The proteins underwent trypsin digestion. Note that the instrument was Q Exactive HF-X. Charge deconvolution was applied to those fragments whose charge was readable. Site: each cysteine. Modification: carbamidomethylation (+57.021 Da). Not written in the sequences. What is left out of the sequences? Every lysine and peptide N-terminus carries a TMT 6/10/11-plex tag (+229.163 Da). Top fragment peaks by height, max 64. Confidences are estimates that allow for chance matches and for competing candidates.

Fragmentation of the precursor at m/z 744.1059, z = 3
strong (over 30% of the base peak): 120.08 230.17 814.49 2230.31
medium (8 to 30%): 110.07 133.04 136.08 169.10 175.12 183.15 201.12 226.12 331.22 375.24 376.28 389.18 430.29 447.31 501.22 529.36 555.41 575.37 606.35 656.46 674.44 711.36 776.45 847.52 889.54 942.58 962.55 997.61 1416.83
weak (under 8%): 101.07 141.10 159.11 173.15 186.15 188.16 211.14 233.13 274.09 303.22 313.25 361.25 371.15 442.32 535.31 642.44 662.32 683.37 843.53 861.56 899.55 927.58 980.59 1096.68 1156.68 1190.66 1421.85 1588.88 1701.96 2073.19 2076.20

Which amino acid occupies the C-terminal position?
R, arginine.

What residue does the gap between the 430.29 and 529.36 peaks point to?
Peak-to-peak difference 99.07; matches valine (V), residue mass 99.07.

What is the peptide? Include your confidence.
TVVLGDLLIDDKDTVR
Match probability: 99%
Other candidates: n/a

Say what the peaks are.
y1 175.12
intact tag 230.17
a1 303.22
b1 331.22
y3 375.24
b2 430.29
b3 529.36
b4 642.44
b6 814.49
y5 847.52
b7 927.58
y6 962.55
y8 1190.66
y10 1416.83
y12 1588.88
y13 1701.96
parent 2230.31

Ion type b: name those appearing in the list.
b1, b2, b3, b4, b6 and b7.

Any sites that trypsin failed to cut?
Total missed: 1 (after K12).

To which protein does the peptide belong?
5'(3')-deoxyribonucleotidase, cytosolic type (NT5C, Q8TCD5), residues 135 to 150.